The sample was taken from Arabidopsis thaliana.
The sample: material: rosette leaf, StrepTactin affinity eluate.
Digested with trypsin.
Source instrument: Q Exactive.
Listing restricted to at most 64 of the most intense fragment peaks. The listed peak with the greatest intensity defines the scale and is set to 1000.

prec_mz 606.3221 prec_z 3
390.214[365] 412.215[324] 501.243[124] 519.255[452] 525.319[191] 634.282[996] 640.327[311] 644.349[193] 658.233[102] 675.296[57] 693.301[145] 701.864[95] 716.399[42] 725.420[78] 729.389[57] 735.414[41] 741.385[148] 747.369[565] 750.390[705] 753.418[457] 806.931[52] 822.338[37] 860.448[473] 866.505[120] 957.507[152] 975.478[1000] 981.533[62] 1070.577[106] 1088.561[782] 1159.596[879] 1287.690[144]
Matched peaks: 390.214 (y4+), 519.255 (y5+), 634.282 (y6+), 747.369 (y7+), 860.448 (y8+), 975.478 (y9+), 1088.561 (y10+), 1159.596 (y11+), 1287.690 (y12+), 644.349 (y12++), 701.864 (y13++), 750.390 (y14++), 806.931 (y15++), 729.389 (b6+), 957.507 (b8+), 1070.577 (b9+), 501.243 (y5-H2O+), 741.385 (b13-NH3++), 640.327 (int. PDKAID)
Candidate: [+57.0215]-FLPDKAIDLIDEAGSR
Assignment confidence: 0.85
Molecular formula: C80H129N21O27 | Theoretical neutral mass: 1815.9367 Da | Error: +4.3 ppm | Backbone bonds with an ion: 12 of 15 | Neutral mass: 1815.944 Da | Order not shown by the fragments: A13-R16